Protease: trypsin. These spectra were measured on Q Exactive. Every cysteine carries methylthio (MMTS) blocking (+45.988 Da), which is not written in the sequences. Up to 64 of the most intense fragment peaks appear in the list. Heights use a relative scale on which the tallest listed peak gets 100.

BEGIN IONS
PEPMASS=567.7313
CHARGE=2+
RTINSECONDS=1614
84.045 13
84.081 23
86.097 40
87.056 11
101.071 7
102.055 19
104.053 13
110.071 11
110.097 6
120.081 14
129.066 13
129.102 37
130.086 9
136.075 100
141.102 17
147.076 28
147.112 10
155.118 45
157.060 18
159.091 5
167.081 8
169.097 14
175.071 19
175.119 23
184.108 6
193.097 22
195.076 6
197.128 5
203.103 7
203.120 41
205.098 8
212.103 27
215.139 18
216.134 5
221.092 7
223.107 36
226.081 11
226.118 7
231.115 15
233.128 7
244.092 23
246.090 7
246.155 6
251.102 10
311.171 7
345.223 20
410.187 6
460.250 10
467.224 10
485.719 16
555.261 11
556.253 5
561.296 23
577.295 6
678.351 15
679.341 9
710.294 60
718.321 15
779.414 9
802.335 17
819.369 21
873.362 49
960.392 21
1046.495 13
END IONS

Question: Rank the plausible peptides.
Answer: SSSYCTDVAR [confident]

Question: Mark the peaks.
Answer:
136.075,immonium Y
147.076,a2
157.060,b2-H2O
175.071,b2
175.119,y1
244.092,b3-H2O
246.155,y2
345.223,y3
460.250,y4
561.296,y5
710.294,y6
873.362,y7
960.392,y8